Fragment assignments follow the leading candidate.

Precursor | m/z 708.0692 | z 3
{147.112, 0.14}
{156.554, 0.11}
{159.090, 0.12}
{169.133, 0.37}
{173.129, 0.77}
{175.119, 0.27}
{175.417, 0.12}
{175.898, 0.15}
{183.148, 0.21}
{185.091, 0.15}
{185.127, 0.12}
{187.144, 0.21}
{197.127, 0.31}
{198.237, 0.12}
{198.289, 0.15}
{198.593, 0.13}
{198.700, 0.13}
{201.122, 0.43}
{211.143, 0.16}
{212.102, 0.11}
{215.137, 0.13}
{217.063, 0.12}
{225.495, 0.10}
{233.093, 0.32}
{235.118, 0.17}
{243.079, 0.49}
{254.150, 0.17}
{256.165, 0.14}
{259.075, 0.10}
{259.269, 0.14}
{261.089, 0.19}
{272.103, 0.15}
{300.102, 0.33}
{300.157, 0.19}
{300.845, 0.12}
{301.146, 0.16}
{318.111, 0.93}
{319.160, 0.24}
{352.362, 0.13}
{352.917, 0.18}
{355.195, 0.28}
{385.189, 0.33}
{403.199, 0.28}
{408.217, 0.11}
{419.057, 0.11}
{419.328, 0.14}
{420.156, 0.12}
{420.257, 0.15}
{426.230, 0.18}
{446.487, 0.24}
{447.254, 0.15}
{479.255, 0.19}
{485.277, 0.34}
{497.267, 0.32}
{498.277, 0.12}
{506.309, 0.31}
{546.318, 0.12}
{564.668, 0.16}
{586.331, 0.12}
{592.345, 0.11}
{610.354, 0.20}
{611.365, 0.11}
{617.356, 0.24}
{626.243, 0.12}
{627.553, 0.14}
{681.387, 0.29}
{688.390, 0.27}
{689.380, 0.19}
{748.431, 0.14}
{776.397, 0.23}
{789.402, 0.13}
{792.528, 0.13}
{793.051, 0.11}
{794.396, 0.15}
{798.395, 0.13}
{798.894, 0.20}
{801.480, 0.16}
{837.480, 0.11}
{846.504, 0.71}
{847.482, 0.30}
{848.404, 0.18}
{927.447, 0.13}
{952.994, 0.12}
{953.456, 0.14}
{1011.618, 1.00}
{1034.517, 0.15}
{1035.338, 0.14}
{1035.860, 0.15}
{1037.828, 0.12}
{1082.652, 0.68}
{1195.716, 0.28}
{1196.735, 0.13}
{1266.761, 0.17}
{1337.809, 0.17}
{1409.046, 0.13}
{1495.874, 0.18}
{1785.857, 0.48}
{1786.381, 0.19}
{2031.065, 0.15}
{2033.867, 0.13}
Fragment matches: y1+ +K (147.112), y3+ +DG (319.160), y4+ +K (447.254), y5+ +V (546.318), y6+ +A (617.356), y7+ +A (688.390), y8+ +I (801.480), y10+ +PI (1011.618), y10++ (506.309), y11+ +A (1082.652), y12+ +I (1195.716), y13+ +A (1266.761), y14+ +A (1337.809), y16+ +GT (1495.874), y16++ (748.431), y18++ +PV (846.504), b2+ +EM (261.089), b3+ +G (318.111), b10+ (927.447), y3-H2O+ (301.146), b2-H2O+ (243.079), b3-H2O+ (300.102), a2+ (233.093), int(PVG) (254.150), int(AAI) (256.165), int(PVGT) (355.195), int(PVGTA) (426.230), int(PVGTAA) (497.267)
Proposed peptides:
  EMGLPVGTAAIAPIIAAVKDGK 0.99
Calculated monoisotopic mass: 2121.1868 Da
Intensity explained: 40%
Backbone bonds with an ion: 16 of 21
Protein match: Zinc phosphodiesterase ELAC protein 2 (ELAC2, Q9BQ52)
Residues: 261-282
Observed mass: 2121.186 Da

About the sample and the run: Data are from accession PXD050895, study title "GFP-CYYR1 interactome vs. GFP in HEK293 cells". The material is from Homo sapiens. Sample conditions: strain: HEK293; material: cell lysate; extract: GFP-Trap affinity pull-down. The digesting enzyme was trypsin. Fragmentation by HCD; spectra measured on Q Exactive HF-X.